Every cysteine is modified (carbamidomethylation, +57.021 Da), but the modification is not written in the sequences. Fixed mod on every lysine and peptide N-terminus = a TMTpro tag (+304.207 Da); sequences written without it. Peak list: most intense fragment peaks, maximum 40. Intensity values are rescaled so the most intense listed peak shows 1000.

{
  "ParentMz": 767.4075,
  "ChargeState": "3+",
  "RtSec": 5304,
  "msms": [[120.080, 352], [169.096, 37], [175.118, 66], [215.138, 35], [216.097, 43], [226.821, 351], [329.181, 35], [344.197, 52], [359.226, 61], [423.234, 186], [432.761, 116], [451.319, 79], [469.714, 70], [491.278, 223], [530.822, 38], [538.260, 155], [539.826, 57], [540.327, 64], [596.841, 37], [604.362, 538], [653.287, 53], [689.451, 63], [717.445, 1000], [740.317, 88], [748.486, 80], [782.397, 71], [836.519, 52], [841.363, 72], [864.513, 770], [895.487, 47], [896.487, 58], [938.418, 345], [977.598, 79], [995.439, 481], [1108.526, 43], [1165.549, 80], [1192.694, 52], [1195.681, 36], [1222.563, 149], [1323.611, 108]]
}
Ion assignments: 120.08 is Imm-F | 175.12 is y1 | 215.14 is IT internal | 216.10 is TGG internal | 329.18 is ITGG internal | 423.23 is y3 | 469.71 is y8(2+) | 491.28 is b2 | 538.26 is y4 | 604.36 is b3 | 653.29 is y5 | 689.45 is a4 | 717.45 is b4 | 740.32 is y6 | 836.52 is a5 | 841.36 is y7 | 864.51 is b5 | 938.42 is y8 | 977.60 is b6 | 995.44 is y9 | 1108.53 is y10 | 1165.55 is y11 | 1192.69 is b9 | 1222.56 is y12 | 1323.61 is y13
Ranked matches:
1) ADLIFITGGLGPTSDDFTR, 0.50
2) ADLLFITGGLGPTSDDFTR, 0.50
These differ only by I and L, which have the same mass.

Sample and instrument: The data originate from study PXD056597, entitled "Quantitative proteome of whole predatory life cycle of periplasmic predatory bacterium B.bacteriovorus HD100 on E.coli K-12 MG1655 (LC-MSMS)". The origin of the sample is Bdellovibrio bacteriovorus HD100. Conditions of this sample: strain: HD100 and K-12 MG1655; material: cell pellet; genotype: wild type; medium: Ca/HEPES buffer. Digestion was done with trypsin. Data acquired on Orbitrap Fusion Lumos.